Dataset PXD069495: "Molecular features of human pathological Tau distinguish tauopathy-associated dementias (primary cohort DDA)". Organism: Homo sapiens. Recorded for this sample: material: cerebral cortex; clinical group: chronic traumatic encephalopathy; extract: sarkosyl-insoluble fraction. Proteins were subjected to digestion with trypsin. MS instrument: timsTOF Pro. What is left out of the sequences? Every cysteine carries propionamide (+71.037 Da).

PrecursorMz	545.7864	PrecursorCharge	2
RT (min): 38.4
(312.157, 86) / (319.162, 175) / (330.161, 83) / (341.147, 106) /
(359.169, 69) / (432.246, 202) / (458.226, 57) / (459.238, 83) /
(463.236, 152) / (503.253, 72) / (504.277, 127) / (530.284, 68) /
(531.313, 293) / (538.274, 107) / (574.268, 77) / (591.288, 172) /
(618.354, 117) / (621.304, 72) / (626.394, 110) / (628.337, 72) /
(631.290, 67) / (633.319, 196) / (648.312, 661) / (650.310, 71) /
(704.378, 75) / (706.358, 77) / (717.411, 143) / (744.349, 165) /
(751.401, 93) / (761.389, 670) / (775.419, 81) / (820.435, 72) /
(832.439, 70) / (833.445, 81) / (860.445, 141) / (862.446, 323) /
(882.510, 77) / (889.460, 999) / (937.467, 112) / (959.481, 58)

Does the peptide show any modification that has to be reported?
No, there is none to report.

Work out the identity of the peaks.
y4: 463.24
y5: 591.29
y6: 648.31
y7: 761.39
y8: 862.45
b3: 330.16
b6: 628.34
y5-17: 574.27
y6-17: 631.29
b3-18: 312.16

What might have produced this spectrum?
  DLTIGQMQGK (prob. 0.99)

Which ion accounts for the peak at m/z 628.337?
Ion: b6. m/z: 628.337. Corresponds to the first 6 residues (DLTIGQ), charge 1+.

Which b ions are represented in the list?
b3 and b6.

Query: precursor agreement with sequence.
Calculation gives m/z 545.7817, hence an error of +8.6 ppm.